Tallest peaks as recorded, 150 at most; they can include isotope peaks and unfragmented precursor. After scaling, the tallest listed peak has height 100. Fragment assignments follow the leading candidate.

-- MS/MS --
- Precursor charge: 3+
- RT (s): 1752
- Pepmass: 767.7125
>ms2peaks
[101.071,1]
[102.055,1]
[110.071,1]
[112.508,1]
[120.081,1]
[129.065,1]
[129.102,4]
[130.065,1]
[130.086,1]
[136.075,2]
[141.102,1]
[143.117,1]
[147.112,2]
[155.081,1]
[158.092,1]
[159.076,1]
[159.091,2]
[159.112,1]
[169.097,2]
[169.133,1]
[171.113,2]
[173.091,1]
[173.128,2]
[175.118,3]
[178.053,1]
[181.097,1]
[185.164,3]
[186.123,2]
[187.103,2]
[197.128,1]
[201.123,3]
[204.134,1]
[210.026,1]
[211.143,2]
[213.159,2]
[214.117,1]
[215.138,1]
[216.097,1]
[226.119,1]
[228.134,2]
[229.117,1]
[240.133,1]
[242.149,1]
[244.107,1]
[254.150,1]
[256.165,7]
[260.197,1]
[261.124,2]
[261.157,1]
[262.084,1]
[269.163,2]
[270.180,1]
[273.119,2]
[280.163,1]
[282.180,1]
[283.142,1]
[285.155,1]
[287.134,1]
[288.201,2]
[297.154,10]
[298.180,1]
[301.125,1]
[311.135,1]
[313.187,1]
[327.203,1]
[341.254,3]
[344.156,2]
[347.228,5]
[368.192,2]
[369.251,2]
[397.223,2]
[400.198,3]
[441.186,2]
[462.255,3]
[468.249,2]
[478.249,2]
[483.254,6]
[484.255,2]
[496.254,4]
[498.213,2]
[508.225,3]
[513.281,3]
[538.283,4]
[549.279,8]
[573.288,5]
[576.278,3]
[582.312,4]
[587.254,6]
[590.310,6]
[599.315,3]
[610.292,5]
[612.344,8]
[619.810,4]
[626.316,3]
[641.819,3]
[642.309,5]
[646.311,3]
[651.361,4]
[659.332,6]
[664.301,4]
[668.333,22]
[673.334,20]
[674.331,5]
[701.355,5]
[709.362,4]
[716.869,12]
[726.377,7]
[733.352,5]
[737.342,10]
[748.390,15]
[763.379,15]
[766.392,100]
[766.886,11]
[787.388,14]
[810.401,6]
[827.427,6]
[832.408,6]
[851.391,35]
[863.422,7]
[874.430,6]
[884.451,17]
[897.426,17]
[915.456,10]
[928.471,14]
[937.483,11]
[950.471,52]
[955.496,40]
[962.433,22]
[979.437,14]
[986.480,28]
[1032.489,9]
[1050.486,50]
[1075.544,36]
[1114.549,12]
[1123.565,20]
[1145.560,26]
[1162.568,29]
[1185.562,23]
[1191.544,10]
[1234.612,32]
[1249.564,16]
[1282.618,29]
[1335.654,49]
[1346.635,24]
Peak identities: 147.112 is y1 +K, 260.197 is y2 +L, 347.228 is y3 +S, 462.255 is y4 +D, 590.310 is y5 +Q, 737.342 is y6 +M(+15.99), 851.391 is y7 +N, 979.437 is y8 +Q, 1050.486 is y9 +A, 1249.564 is y11 +AQ, 1346.635 is y12 +P, 256.165 is b3 +VGV, 369.251 is b4 +I, 612.344 is b6 +GW, 884.451 is b9 +GSQ, 955.496 is b10 +A, 130.086 is y1-NH3, 573.288 is y5-NH3, 787.388 is y7-CH4SO, 915.456 is y8-CH4SO, 962.433 is y8-NH3, 986.480 is y9-CH4SO, 1032.489 is y9-H2O, 1114.549 is y10-CH4SO, 651.361 is b7-H2O, 937.483 is b10-H2O, 1234.612 is b13-NH3, 129.102 is a2, 341.254 is a4, 240.133 is int. APA, 270.180 is int. GVI, 273.119 is int. GSQ, 287.134 is int. SQA, 297.154 is int. QAP, 327.203 is int. GVIG, 344.156 is int. GSQA, 368.192 is int. QAPA, 610.292 is int. PAQAQN, 101.071 is imm Q, 159.091 is imm W
Assignment: VGVIGWGSQAPAQAQNM(+15.99)QDSLK
Confidence: 99%
Modified residues: oxidation on M17
Formula: C98H157N29O33S
Calculated mass: 2300.1219 Da
Mass error: -2.7 ppm
Matched intensity: 37%
Backbone bonds with an ion: 15 of 21
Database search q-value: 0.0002
From protein: Acetohydroxy-acid reductoisomerase (PPAR00522_LOCUS1196, A0A7S0UNF4)
Measured neutral mass: 2300.116 Da
Residues the ladder does not order: V1-V3, G5-W6, G7-Q9, A12-Q13

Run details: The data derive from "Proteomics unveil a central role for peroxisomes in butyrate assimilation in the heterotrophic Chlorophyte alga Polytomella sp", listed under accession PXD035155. The sample originates from Polytomella sp. SAG 198.80. Recorded for this sample: strain: SAG 198.80; material: cells; medium: HBP medium with butyrate (1 gC/L); time: exponential growth phase. For digestion, trypsin was used. The mass spectrometer used for acquisition was Q Exactive HF.